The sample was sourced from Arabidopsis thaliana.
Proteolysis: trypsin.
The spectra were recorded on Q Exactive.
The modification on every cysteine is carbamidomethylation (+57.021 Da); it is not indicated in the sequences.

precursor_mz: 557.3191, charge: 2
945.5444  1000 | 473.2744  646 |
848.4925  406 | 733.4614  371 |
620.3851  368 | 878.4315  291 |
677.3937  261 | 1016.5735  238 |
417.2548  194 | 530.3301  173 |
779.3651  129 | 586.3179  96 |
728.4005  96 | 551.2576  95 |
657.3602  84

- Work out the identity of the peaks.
  620.3851 y6+
733.4614 y7+
848.4925 y8+
945.5444 y9+
473.2744 y9++
1016.5735 y10+
657.3602 int(PDIFLA)

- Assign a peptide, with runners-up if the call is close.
  PAPDIFLAAAK
Conf.: 0.99
Competing matches: none

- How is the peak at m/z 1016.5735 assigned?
  Identity of m/z 1016.5735: y10+ - the last 10 residues (APDIFLAAAK), charge 1+.

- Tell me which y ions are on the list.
  y6, y7, y8, y9 and y10.

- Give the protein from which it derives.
  Protein SUPPRESSOR OF QUENCHING 1, chloroplastic (SOQ1, Q8VZ10), residues 218 to 228 (other genes whose proteins hold it: 4).